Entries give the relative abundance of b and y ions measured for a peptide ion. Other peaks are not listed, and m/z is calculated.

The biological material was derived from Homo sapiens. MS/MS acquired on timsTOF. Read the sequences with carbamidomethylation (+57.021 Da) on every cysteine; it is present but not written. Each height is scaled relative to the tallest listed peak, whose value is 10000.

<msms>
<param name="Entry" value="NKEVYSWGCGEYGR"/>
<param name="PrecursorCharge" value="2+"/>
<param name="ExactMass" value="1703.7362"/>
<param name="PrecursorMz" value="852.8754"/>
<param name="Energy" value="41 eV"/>
<mass_to_charge>243.145 372.188 395.204 471.256 524.246 581.268 634.320 721.352 798.320 984.399 1071.431 1124.483 1234.495 1333.563</mass_to_charge>
<int>8022 10000 9014 6543 9136 6665 5679 5430 8271 6543 6543 7529 6172 5557</int>
<label>"b2" "b3" "y3" "b4" "y4" "y5" "b5" "b6" "y7" "y8" "y9" "b9" "y10" "y11"</label>
</msms>

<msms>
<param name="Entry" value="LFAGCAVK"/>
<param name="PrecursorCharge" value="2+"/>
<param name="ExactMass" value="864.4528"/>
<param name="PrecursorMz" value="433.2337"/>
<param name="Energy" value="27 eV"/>
<mass_to_charge>246.181 261.160 317.218 477.249 534.270 605.308 719.354 752.376</mass_to_charge>
<int>6133 2147 2639 2700 4050 6382 3435 10000</int>
<label>"y2" "b2" "y3" "y4" "y5" "y6" "b7" "y7"</label>
</msms>

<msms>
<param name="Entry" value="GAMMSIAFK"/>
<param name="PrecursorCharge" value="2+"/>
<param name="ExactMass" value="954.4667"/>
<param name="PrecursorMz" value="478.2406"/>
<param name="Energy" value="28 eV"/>
<mass_to_charge>260.106 294.181 478.302 565.334 696.375 827.415</mass_to_charge>
<int>8262 6348 6606 6260 5391 10000</int>
<label>"b3" "y2" "y4" "y5" "y6" "y7"</label>
</msms>

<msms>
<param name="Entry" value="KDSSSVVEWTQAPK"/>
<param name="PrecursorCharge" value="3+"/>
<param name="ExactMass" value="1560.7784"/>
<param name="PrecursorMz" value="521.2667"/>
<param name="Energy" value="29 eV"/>
<mass_to_charge>244.166 315.203 331.161 418.193 430.219 505.225 544.309 604.294 703.362 730.388 832.405 859.431 958.499</mass_to_charge>
<int>3354 10000 1871 9873 4839 6001 6323 3291 1807 5356 3484 5615 3354</int>
<label>"y2" "y3" "b3" "b4" "y7(2+)" "b5" "y5" "b6" "b7" "y6" "b8" "y7" "y8"</label>
</msms>

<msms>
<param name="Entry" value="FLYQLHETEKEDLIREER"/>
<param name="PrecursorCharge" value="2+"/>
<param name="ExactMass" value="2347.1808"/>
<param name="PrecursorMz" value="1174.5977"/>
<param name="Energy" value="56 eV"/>
<mass_to_charge>304.162 552.282 665.366 815.473 931.467 1418.695</mass_to_charge>
<int>10000 4380 6763 2666 3618 5239</int>
<label>"y2" "b4" "b5" "y6" "b7" "b11"</label>
</msms>